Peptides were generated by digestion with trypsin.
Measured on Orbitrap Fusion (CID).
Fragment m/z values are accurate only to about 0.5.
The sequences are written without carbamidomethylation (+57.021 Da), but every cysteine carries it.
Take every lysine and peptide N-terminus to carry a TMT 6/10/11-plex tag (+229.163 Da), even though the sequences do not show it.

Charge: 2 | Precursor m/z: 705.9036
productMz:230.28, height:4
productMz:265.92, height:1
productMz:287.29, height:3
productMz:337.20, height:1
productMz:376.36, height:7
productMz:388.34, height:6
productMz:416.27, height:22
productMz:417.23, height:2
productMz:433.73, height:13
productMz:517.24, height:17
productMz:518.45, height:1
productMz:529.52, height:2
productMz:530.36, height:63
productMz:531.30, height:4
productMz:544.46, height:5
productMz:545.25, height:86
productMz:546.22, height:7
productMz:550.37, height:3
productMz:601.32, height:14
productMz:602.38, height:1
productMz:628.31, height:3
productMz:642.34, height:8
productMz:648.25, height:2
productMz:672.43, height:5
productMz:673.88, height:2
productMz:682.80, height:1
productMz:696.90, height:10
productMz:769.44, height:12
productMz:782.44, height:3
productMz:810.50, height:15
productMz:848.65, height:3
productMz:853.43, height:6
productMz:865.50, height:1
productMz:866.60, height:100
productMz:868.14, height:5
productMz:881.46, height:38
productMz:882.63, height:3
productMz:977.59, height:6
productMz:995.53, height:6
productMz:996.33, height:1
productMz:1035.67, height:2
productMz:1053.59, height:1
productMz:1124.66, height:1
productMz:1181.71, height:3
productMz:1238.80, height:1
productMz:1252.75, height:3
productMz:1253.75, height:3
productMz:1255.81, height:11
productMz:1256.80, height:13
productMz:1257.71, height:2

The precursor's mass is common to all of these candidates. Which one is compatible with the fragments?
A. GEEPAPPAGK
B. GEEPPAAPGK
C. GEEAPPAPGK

Pick B, GEEPPAAPGK. For the b and y ions, the match counts are 13 for A, 17 for B and 13 for C.

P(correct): 99%
What each peak is: y(1) +K (376.36), y(3) +PG (530.36), y(4) +A (601.32), y(5) +A (672.43), y(6) +P (769.44), y(7) +P (866.60), y(7)^2 (433.73), y(8) +E (995.53), b(1) +G (287.29), b(2) +E (416.27), b(3) +E (545.25), b(4) +P (642.34), b(6) +PA (810.50), b(7) +A (881.46), b(9) +PG (1035.67), y(8)-H2O (977.59), a(2) (388.34), a(3) (517.24), a(6) (782.44), a(7) (853.43), p-H2O^2 (696.90), b(2) iso1 (417.23), y(3) iso1 (531.30), b(3) iso1 (546.22), y(4) iso1 (602.38), b(7) iso1 (882.63)